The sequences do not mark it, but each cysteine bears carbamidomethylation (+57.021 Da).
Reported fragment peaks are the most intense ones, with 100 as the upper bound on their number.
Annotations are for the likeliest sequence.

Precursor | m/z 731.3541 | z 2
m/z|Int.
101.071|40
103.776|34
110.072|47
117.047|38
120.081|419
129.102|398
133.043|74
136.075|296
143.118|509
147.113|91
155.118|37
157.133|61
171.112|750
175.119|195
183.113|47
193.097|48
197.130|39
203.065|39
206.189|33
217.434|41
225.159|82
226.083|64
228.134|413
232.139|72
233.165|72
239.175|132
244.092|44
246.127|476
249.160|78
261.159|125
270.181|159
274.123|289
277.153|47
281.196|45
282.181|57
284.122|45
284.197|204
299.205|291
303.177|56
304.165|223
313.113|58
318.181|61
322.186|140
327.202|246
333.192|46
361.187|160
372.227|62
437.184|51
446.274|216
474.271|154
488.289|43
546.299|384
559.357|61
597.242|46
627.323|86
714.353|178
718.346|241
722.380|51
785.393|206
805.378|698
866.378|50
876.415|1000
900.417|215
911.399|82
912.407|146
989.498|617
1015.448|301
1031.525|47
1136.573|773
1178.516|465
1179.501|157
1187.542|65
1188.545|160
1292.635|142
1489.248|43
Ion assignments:
m/z 175.119: y1 +R
m/z 627.323: y5
m/z 714.353: y6 +S
m/z 785.393: y7 +A
m/z 900.417: y8 +D
m/z 1015.448: y9 +D
m/z 1178.516: y10 +Y
m/z 171.112: b2 +VA
m/z 284.197: b3 +I
m/z 143.118: a2
m/z 120.081: Imm-F
m/z 136.075: Imm-Y
Peptide candidates: {"VAIYDDASFAAYR": "confident, 99%"}
Mods: none; Formula: C67H96N16O21; Monoisotopic mass: 1460.6936 Da; Precursor mass error: +0.0 ppm; Matched intensity: 28%; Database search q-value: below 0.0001; Residues the ladder does not order: V1-A2, F9-Y12

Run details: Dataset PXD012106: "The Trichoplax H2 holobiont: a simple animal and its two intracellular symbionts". Species sampled: Trichoplax sp. H2. Sample conditions: material: whole animals. The proteins underwent trypsin digestion. How were the spectra acquired? On Q Exactive, using HCD.